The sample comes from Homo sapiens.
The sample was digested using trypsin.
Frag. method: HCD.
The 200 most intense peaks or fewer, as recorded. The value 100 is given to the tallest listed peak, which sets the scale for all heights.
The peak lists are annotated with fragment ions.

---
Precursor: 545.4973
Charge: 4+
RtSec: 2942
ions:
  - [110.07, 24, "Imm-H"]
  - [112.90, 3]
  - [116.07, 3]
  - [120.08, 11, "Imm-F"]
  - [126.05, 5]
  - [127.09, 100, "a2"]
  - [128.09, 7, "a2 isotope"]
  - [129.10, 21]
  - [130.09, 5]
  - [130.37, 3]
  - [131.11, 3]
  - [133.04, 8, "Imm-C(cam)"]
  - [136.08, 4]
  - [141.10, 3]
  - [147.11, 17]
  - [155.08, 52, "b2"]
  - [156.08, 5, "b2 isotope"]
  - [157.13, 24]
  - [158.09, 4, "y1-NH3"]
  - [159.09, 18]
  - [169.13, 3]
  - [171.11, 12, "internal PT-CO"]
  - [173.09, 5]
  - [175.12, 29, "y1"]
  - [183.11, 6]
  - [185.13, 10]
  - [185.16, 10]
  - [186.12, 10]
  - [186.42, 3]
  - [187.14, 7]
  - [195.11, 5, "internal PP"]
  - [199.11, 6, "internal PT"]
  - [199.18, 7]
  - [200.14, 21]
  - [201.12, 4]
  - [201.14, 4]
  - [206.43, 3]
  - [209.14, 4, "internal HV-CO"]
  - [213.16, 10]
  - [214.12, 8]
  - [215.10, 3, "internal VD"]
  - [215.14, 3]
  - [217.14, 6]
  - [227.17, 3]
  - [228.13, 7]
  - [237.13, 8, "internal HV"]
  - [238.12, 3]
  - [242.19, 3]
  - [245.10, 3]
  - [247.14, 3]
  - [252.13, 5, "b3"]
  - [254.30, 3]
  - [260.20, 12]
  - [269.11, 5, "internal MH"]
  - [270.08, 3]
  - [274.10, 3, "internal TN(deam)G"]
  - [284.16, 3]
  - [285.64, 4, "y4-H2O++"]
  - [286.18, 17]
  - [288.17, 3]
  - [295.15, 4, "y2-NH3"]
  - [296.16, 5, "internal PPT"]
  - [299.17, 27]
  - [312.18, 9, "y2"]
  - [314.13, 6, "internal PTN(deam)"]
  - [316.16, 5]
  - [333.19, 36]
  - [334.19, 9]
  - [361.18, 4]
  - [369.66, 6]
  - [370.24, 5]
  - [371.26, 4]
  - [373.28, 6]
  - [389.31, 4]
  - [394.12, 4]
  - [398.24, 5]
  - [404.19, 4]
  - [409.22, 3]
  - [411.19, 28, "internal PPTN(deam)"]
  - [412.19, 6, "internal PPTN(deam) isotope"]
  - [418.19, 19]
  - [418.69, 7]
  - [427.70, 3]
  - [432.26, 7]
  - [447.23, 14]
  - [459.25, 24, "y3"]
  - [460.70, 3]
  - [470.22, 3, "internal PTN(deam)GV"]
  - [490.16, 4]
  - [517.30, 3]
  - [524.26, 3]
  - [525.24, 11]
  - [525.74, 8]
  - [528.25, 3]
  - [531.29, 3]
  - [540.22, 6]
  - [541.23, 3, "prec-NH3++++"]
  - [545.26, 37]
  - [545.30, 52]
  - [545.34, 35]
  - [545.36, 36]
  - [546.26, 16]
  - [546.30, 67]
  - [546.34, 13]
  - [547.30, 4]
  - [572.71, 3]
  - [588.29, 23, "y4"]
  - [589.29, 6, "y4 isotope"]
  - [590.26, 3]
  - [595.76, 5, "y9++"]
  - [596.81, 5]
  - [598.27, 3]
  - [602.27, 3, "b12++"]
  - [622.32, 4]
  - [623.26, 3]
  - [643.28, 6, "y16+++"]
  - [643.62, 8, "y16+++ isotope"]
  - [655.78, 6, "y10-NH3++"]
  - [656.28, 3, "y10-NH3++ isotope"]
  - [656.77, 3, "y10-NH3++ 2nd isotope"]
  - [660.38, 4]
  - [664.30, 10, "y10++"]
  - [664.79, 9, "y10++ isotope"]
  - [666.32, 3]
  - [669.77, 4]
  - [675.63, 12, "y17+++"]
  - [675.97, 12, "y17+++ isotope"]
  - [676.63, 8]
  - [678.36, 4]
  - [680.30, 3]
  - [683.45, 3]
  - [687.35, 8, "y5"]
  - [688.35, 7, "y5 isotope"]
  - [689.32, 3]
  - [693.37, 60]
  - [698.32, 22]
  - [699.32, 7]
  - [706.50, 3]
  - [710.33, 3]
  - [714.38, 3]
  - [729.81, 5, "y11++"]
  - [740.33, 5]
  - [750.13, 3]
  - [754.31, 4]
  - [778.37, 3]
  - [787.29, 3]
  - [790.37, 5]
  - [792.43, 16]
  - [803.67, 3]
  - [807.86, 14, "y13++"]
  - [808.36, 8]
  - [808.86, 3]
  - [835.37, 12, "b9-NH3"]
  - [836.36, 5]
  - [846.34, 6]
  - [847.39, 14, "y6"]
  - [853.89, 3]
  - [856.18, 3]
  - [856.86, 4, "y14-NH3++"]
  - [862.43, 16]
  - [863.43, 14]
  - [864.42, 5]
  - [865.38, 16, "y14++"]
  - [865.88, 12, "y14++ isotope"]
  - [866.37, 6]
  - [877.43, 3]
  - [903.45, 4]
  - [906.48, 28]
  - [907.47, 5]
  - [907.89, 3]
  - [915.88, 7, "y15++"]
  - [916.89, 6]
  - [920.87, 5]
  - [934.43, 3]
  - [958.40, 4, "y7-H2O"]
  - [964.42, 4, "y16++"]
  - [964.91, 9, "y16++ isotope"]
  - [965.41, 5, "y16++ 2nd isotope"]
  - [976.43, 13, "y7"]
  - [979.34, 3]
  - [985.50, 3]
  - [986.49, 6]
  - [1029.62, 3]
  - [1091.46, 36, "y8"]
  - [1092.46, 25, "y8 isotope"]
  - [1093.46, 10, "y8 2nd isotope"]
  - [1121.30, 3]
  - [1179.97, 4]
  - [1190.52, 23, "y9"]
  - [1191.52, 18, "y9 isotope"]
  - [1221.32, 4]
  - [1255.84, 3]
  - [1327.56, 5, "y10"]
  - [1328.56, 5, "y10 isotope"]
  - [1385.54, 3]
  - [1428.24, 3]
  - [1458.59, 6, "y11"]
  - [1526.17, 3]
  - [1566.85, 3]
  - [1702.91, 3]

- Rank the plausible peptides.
  GPPPTN(deam)GVMHVDEC(cam)VEFHR
Certainty: near certain

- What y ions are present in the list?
  y1, y2, y3, y4, y5, y6, y7, y8, y9, y10, y11, y13, y14, y15, y16 and y17.

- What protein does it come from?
  Cytoplasmic FMR1-interacting protein 2 (CYFIP2, Q96F07), residues 1135 to 1153.

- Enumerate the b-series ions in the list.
  b2, b3 and b12.

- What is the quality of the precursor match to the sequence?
  Calc. m/z 545.4978, error -1.0 ppm.